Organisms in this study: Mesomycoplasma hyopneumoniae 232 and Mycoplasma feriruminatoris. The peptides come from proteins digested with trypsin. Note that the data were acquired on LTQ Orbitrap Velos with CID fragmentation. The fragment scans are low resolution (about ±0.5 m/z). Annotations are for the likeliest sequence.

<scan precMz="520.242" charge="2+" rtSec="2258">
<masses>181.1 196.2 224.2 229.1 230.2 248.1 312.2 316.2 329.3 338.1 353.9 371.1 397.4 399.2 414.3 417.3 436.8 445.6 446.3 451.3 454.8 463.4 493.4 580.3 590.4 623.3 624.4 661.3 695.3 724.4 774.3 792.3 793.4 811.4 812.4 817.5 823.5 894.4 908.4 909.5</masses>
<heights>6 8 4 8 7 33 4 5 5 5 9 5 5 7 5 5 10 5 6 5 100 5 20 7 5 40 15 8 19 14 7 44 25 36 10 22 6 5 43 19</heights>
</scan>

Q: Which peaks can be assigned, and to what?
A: {"y8++": 454.8, "b7": 792.3, "y8": 908.4, "y5": 623.3, "y7": 811.4, "y2": 248.1, "y8 isotope": 909.5, "y5 isotope": 624.4, "y6": 724.4, "y7 isotope": 812.4, "y6-H2O++": 353.9, "b2": 229.1, "b4-H2O": 399.2, "b7-H2O": 774.3, "b4": 417.3, "b3": 316.2, "y5++": 312.2}

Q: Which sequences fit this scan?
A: MPSTPYDTK
Estimated probability: 99%

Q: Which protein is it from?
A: Pyruvate dehydrogenase (Lipoamide) e1-beta chain (pdhB, Q601D8, Mesomycoplasma hyopneumoniae), residues 152 to 160.